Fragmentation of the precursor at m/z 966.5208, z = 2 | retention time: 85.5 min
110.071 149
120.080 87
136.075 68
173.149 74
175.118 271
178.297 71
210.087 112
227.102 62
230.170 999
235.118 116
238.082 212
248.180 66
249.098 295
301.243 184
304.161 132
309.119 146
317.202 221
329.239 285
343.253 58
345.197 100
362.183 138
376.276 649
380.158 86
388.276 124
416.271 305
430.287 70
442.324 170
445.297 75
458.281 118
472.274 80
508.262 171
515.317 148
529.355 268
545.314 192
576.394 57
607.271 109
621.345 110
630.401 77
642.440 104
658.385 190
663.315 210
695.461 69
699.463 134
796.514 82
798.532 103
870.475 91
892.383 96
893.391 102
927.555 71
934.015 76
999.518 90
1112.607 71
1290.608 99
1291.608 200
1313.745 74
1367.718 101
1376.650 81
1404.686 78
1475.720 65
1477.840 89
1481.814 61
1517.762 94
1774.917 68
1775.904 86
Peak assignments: 175.118 (y1 +R), 304.161 (y2 +E), 663.315 (y5 +VME), 892.383 (y8 +GGD), 1290.608 (y12), 317.202 (b1 +(+229.16)-S), 416.271 (b2 +V), 529.355 (b3 +I), 642.440 (b4 +I), 699.463 (b5 +G), 798.532 (b6 +V), 1481.814 (b13-H2O), 388.276 (a2), 230.170 (cleaved tag), 893.391 (y8 13C)
Shortlist:
  (+229.16)-SVIIGVIEGGDVMEER [0.99]
Modified residues: a TMT 6/10/11-plex tag on the N-terminus; Elemental formula: C80[13C]4H143N20[15N]O28S; Calculated mass: 1931.0237 Da; Error: +1.7 ppm; Matched intensity: 35%; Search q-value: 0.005

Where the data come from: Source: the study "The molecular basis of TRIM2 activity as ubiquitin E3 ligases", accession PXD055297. The study covers Homo sapiens and Mus musculus. Conditions of this sample: method: TMT isobaric labelling, high pH reversed-phase fractionation, nanoLC-MS/MS DDA; fraction: fraction 11. Proteolytic enzyme: trypsin. Fragmentation was carried out by HCD.